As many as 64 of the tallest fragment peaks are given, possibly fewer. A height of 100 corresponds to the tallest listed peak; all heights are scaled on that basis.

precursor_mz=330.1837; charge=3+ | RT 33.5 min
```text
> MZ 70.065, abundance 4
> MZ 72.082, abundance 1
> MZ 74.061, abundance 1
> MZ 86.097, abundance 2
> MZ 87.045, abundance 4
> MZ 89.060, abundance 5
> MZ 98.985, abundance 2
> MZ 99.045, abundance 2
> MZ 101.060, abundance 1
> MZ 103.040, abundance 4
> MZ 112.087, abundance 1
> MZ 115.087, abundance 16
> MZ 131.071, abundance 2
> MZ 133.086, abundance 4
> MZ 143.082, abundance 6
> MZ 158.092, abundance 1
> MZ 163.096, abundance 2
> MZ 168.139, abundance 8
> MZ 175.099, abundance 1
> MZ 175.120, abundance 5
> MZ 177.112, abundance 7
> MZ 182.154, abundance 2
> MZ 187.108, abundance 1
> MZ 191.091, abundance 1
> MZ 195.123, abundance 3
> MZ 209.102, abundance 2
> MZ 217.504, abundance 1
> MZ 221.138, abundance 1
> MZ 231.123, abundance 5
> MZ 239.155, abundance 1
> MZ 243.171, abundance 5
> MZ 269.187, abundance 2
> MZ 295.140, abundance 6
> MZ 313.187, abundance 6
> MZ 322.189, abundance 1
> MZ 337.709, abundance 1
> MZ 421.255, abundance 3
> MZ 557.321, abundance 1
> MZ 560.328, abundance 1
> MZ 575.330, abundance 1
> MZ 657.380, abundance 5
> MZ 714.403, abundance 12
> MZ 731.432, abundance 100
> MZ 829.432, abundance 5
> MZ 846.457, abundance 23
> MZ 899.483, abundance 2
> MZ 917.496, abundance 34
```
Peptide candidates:
1. AADGPRVFR (confidence 99%)
Theoretical neutral mass: 987.5250 Da; Error: +4.3 ppm; Cleavages seen: 7 of 8; Measured neutral mass: 987.529 Da
Ion assignments: immonium P = 70.065 | immonium V = 72.082 | immonium R-NH3 = 112.087 | a2 = 115.087 | b2 = 143.082 | y1-NH3 = 158.092 | y1 = 175.120 | y2 = 322.189 | y5++ = 337.709 | y3 = 421.255 | y4-NH3 = 560.328 | y5-NH3 = 657.380 | y6-NH3 = 714.403 | y6 = 731.432 | y7-NH3 = 829.432 | y7 = 846.457 | y8-H2O = 899.483 | y8 = 917.496

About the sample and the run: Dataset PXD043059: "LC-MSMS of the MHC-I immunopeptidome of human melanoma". The sample was sourced from Homo sapiens. The sample: extract: MHC class I immunoprecipitated peptides. Keep in mind that nobody digested this sample with a protease before measuring it. The instrument used was orbitrap.